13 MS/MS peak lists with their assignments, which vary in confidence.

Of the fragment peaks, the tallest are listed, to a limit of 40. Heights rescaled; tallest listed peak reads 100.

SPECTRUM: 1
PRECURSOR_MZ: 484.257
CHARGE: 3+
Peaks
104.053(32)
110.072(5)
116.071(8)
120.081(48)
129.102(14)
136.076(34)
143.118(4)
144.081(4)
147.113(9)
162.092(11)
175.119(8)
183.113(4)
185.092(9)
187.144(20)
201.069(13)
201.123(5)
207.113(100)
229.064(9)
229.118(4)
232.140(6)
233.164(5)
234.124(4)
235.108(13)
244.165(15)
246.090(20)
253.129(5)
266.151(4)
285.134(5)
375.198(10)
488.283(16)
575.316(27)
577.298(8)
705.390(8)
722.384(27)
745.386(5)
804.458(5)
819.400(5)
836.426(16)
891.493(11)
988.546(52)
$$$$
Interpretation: SFLDPSVKGEFPK (prob. 0.99)
Matched peaks: 120.081 imm F, 129.102 y1-H2O, 147.113 y1, 185.092 PS internal, 201.123 LD-CO internal, 207.113 a2, 229.118 LD internal, 235.108 b2, 244.165 y2, 577.298 y5, 705.390 y6, 804.458 y7, 891.493 y8, 988.546 y9

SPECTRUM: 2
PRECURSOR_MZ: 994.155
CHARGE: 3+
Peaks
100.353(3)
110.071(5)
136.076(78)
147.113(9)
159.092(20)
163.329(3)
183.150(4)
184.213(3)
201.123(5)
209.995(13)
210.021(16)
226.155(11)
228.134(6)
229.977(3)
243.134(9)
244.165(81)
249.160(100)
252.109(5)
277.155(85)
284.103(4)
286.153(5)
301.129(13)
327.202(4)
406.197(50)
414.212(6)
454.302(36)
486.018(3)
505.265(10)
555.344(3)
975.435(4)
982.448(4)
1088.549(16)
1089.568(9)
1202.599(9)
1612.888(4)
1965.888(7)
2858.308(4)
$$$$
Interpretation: YLEVWNLVFSEFNHNPDGTYTPLPK (prob. 0.90)
Matched peaks: 110.071 imm H, 136.076 imm Y, 147.113 y1, 159.092 imm W, 226.155 y2-H2O, 228.134 NL internal, 243.134 LE internal, 244.165 y2, 249.160 a2, 252.109 NH internal, 277.155 b2, 286.153 VW internal, 301.129 WN internal, 327.202 NLV internal, 406.197 b3, 414.212 WNL internal, 454.302 y4, 505.265 b4, 555.344 y5, 1088.549 y10, 1202.599 y11

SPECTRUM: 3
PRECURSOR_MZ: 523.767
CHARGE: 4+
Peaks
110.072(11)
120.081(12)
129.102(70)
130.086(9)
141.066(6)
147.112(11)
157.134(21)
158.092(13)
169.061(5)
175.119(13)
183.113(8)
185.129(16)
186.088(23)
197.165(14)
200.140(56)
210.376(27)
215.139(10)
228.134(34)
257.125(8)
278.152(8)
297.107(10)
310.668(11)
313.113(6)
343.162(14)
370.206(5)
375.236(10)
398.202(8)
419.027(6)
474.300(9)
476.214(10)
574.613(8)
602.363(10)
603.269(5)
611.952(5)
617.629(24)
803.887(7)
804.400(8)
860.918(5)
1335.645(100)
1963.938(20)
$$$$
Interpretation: KIEGITDLRDESDRTGMR (prob. 0.90)
Matched peaks: 158.092 y1-NH3, 175.119 y1, 310.668 y5²⁺, 370.206 b7-H2O²⁺, 574.613 y15³⁺, 603.269 y10-NH3²⁺, 617.629 y16³⁺, 1335.645 y11, 1963.938 y17

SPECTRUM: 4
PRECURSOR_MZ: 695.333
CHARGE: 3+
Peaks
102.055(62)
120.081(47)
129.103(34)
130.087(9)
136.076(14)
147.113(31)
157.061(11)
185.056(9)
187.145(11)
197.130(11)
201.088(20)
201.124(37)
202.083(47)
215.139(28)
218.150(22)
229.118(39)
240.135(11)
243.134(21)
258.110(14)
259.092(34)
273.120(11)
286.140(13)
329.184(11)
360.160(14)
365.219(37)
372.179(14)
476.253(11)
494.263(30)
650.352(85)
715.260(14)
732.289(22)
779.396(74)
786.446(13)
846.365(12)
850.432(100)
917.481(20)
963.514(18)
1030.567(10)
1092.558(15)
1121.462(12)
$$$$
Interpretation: SNADNFTIEEIAEGVEFAK (prob. 0.99)
Matched peaks: 102.055 imm E, 120.081 imm F, 129.103 y1-H2O, 130.087 y1-NH3, 147.113 y1, 185.056 b2-NH3, 187.145 TI-CO internal, 197.130 TI-H2O internal, 201.088 AE internal, 201.124 y2-NH3, 202.083 b2, 215.139 TI internal, 218.150 y2, 229.118 VE internal, 243.134 IE internal, 258.110 AEG internal, 259.092 EE internal, 273.120 b3, 286.140 EGV internal, 365.219 y3, 372.179 IEE internal, 476.253 y4-H2O, 494.263 y4, 650.352 y6, 732.289 b7-H2O, 779.396 y7, 846.365 b8-NH3, 850.432 y8, 963.514 y9, 1092.558 y10

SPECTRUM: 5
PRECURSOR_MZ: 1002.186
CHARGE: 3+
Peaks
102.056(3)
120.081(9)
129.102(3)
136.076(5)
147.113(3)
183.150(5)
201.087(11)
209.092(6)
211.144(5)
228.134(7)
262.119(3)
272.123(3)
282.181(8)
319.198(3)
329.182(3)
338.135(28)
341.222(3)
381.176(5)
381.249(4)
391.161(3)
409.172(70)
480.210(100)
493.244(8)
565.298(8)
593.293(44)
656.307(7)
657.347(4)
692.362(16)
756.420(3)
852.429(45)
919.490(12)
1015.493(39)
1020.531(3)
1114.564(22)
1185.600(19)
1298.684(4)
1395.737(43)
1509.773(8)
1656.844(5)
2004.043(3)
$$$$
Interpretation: [-17.0265]-QPEAAIVQVTSGLAFNPLAVYPVYC[+71.0371]ATK (prob. 0.90)
Matched peaks: 102.056 imm E, 120.081 imm F, 129.102 y1-H2O, 136.076 imm Y, 147.113 y1, 183.150 PL-CO internal, 201.087 EA internal, 209.092 b2, 211.144 PL internal, 228.134 VQ internal, 262.119 FN internal, 272.123 EAA internal, 282.181 PLA internal, 319.198 y3, 329.182 QVT internal, 338.135 b3, 381.176 a4, 381.249 PLAV internal, 391.161 b4-H2O, 409.172 b4, 480.210 b5, 493.244 y4, 565.298 a6, 593.293 b6, 656.307 y5, 692.362 b7, 852.429 y7, 919.490 b9, 1015.493 y8, 1020.531 b10, 1114.564 y9, 1185.600 y10, 1298.684 y11, 1395.737 y12, 1509.773 y13, 1656.844 y14

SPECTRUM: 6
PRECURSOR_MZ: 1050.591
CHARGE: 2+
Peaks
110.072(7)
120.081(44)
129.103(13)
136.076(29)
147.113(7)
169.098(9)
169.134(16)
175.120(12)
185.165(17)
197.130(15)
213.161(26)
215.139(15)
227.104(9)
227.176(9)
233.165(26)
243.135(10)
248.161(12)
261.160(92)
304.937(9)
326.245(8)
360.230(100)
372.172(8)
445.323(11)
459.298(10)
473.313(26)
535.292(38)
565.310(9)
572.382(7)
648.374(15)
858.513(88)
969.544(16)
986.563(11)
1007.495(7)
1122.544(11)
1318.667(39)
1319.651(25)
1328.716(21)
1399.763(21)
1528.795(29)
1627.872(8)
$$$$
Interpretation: FLVLVEANDIQPIIC[+71.0371]ITK (prob. 0.90)
Matched peaks: 120.081 imm F, 129.103 y1-H2O, 147.113 y1, 185.165 LV-CO internal, 197.130 IT-H2O internal, 213.161 LV internal, 215.139 IT internal, 227.176 II internal, 233.165 a2, 248.161 y2, 261.160 b2, 326.245 LVL internal, 360.230 b3, 473.313 b4, 535.292 y4, 572.382 b5, 648.374 y5, 858.513 y7, 969.544 y8-NH3, 986.563 y8, 1328.716 y11, 1399.763 y12, 1528.795 y13, 1627.872 y14

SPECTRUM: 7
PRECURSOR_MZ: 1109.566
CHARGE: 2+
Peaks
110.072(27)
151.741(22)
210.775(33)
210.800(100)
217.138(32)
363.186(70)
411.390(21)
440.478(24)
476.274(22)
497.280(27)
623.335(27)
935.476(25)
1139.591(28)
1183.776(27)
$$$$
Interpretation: IMIAGHLDEVGFMVTQITDK (prob. 0.90)
Matched peaks: 110.072 imm H, 217.138 a2, 363.186 y3, 476.274 y4, 623.335 b6, 935.476 y8, 1139.591 y10

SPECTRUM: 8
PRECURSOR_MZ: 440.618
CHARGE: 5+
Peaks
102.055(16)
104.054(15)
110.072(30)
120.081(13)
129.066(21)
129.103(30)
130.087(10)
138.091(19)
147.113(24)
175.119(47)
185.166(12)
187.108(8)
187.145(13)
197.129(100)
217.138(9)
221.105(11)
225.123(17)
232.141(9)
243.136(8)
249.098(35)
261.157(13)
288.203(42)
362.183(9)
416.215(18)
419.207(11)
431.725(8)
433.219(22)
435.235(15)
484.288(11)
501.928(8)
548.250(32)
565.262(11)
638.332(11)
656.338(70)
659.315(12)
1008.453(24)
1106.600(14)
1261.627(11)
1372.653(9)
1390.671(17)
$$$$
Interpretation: QHIGEMIEENHHLQLENK (prob. 0.90)
Matched peaks: 102.055 imm E, 104.054 imm M, 110.072 imm H, 129.103 y1-H2O, 130.087 y1-NH3, 147.113 y1, 243.136 y4-H2O²⁺, 249.098 b2-NH3, 261.157 y2, 362.183 b3-NH3, 419.207 b4-NH3, 501.928 y12³⁺, 548.250 b5-NH3, 565.262 b5, 1261.627 y10, 1372.653 y11-H2O, 1390.671 y11

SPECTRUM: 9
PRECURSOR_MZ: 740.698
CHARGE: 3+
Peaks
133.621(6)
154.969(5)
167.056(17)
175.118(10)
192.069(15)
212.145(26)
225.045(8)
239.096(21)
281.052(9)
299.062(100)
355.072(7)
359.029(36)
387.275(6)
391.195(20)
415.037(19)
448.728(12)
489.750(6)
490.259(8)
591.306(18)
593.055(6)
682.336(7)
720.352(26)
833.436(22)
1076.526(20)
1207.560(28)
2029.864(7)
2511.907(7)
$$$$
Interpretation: QKEEALQSVMNELETVTDR (prob. 0.90)
Matched peaks: 175.118 y1, 391.195 y3, 448.728 b8-H2O²⁺, 490.259 y4, 591.306 y5, 682.336 b6-NH3, 720.352 y6, 833.436 y7, 1076.526 y9, 1207.560 y10

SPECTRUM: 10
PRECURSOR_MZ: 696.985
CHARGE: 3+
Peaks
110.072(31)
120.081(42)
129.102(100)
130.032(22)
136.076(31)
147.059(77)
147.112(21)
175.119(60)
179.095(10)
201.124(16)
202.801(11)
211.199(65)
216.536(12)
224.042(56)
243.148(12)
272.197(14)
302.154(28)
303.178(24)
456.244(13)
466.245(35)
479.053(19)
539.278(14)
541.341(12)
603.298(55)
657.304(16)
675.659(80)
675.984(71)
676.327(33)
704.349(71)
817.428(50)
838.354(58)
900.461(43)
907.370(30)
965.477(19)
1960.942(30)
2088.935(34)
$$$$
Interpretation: M[+15.9949]RSENFGC[+71.0371]LM[+15.9949]ITHYQR (prob. 0.90)
Matched peaks: 110.072 imm H, 120.081 imm F, 136.076 imm Y, 175.119 y1, 302.154 y4²⁺, 303.178 y2, 466.245 y3, 539.278 y8²⁺, 603.298 y4, 675.659 p-CH4SO³⁺, 704.349 y5, 817.428 y6, 838.354 b7, 2088.935 p

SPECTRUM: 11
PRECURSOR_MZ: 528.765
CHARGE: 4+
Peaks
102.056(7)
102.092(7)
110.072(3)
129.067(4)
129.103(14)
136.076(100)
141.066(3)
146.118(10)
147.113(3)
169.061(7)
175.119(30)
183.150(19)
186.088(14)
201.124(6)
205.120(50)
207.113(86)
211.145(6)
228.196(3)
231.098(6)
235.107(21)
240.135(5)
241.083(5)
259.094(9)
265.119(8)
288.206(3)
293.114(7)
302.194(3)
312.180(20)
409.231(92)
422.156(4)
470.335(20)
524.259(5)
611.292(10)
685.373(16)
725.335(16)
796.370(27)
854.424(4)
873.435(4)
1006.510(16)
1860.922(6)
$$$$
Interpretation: AYEEVEKKEPIANSDPHR (prob. 0.99)
Matched peaks: 102.056 imm E, 110.072 imm H, 136.076 imm Y, 175.119 y1, 183.150 PI-CO internal, 186.088 AN internal, 205.120 y3²⁺, 207.113 a2, 211.145 PI internal, 231.098 EE-CO internal, 235.107 b2, 241.083 EE-H2O internal, 259.094 EE internal, 265.119 YE-CO internal, 293.114 YE internal, 312.180 y2, 409.231 y3, 422.156 YEE internal, 524.259 y4, 611.292 y5, 725.335 y6, 796.370 y7, 1006.510 y9, 1860.922 y16-NH3

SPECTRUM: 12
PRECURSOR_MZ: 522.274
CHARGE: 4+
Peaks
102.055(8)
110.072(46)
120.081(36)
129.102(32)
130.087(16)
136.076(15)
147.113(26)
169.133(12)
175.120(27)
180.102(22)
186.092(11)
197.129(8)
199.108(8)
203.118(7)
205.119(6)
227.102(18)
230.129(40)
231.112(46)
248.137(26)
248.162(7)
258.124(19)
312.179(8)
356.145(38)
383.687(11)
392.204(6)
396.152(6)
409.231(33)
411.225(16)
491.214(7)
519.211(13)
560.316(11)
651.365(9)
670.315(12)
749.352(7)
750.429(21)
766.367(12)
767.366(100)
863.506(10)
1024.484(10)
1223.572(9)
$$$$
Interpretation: LM(ox)NKEPVEEHIVELPHR (prob. 0.90)
Matched peaks: 102.055 imm E, 110.072 imm H, 175.120 y1, 197.129 b2-CH4SO, 205.119 y3²⁺, 312.179 y2, 392.204 y3-NH3, 396.152 EEH internal, 409.231 y3, 651.365 y5, 750.429 y6, 863.506 y7, 1223.572 b10

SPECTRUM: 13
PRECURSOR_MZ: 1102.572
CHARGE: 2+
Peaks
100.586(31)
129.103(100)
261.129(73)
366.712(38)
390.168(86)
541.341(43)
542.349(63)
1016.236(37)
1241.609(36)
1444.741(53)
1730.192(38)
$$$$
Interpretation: M(ox)IEIEKPKIETVEISDDAK (prob. 0.60) or another sequence or form (prob. 0.40)
Matched peaks: 129.103 y1-H2O, 261.129 b2, 390.168 b3, 1444.741 y13

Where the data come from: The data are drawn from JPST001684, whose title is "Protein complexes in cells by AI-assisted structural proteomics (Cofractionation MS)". Sample organism: Bacillus subtilis subsp. subtilis str. 168. The digestion used trypsin. Acquisition was done on Q Exactive.